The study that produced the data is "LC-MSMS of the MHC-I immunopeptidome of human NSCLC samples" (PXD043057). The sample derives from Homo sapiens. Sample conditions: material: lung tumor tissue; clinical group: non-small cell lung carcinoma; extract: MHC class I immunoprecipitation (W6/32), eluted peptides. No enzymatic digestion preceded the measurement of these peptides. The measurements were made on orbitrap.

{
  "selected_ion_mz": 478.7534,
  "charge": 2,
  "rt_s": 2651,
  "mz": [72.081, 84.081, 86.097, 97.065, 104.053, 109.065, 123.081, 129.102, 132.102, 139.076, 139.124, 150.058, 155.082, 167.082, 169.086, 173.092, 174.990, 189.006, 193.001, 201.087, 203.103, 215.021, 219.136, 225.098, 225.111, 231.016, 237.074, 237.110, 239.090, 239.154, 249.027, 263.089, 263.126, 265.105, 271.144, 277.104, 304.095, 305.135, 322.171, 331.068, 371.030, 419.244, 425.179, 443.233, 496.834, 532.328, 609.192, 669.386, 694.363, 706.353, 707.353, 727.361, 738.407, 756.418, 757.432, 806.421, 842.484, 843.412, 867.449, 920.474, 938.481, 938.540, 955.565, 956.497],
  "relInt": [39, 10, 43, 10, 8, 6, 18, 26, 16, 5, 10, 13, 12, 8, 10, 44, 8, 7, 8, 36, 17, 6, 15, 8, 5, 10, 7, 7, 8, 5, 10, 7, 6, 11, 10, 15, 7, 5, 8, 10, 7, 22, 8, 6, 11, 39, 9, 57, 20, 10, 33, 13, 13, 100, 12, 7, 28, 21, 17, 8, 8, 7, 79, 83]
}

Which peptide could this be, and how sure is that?
  AESHIRMI	99%

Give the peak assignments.
86.097 immonium L/I | 104.053 immonium M | 132.102 y1 | 173.092 a2 | 201.087 b2 | 419.244 y3 | 425.179 b4 | 443.233 y7^2 | 532.328 y4 | 669.386 y5 | 694.363 b6 | 738.407 y6-H2O | 756.418 y6 | 867.449 y7-H2O | 956.497 p

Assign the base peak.
m/z 756.418 is y6: the last 6 residues (SHIRMI), charge 1+.